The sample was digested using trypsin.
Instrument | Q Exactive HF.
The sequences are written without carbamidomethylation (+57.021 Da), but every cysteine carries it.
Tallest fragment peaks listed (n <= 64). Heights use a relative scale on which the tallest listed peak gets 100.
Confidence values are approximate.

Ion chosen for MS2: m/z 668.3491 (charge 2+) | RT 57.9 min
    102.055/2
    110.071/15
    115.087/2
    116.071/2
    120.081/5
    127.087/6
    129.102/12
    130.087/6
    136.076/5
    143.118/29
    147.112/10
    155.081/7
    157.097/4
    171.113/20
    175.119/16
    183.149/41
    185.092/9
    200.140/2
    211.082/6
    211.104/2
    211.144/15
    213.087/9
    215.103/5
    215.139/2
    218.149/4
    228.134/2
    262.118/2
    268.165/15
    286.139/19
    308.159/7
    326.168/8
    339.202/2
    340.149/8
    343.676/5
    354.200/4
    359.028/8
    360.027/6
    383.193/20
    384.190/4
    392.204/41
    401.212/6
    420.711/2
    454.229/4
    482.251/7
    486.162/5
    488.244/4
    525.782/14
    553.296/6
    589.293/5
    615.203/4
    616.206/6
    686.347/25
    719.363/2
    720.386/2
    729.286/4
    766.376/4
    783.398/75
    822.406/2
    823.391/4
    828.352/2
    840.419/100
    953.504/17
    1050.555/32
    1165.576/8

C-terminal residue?
Arginine, i.e. R.

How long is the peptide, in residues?
Residues: 13.

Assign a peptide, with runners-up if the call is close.
AVDPLGPPTSPER
Confidence: confident

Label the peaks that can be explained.
175.12: y1; 401.21: y3; 488.24: y4; 589.29: y5; 686.35: y6; 343.68: y6++; 783.40: y7; 392.20: y7++; 840.42: y8; 420.71: y8++; 953.50: y9; 1050.56: y10; 525.78: y10++; 1165.58: y11; 171.11: b2; 286.14: b3; 383.19: b4; 553.30: b6; 384.19: y3-NH3; 766.38: y7-NH3; 822.41: y8-H2O; 823.39: y8-NH3; 143.12: a2; 127.09: internal GP-CO; 155.08: internal GP; 157.10: internal SP-CO; 183.15: internal PL-CO; 185.09: internal SP; 211.14: internal PL; 213.09: internal DP; 215.10: internal VD; 268.17: internal PLG; 326.17: internal DPL; 102.06: imm(E)

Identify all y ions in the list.
y1, y3, y4, y5, y6, y7, y8, y9, y10 and y11.